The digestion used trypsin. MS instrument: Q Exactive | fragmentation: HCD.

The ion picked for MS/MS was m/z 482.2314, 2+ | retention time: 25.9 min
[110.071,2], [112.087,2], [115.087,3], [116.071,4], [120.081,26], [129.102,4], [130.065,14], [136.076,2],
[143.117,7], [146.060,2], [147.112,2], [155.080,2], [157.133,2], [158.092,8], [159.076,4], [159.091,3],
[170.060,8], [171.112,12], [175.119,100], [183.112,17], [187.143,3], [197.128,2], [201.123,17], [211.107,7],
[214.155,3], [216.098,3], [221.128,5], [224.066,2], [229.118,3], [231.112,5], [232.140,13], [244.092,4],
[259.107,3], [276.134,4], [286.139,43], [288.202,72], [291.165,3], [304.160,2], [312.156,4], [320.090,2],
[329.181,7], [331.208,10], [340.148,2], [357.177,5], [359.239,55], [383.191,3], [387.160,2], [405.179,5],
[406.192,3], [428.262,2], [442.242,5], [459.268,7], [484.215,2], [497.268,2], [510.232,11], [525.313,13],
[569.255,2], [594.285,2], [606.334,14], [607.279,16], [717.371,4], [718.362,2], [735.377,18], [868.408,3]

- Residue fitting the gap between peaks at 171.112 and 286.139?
  They sit 115.027 apart, and that matches aspartate (D) (residue mass 115.027).

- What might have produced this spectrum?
  * LGDAPC(+47.98)AIR 0.90

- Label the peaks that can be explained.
  112.087  imm. R-17
143.117  a2
158.092  y1-17
171.112  b2
175.119  y1
244.092  int GDA
286.139  b3
288.202  y2
320.090  int APC(+47.98)
329.181  a4
357.177  b4
359.239  y3
510.232  y4

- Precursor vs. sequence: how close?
  Using the theoretical m/z of 482.2318, one obtains an error of -0.9 ppm.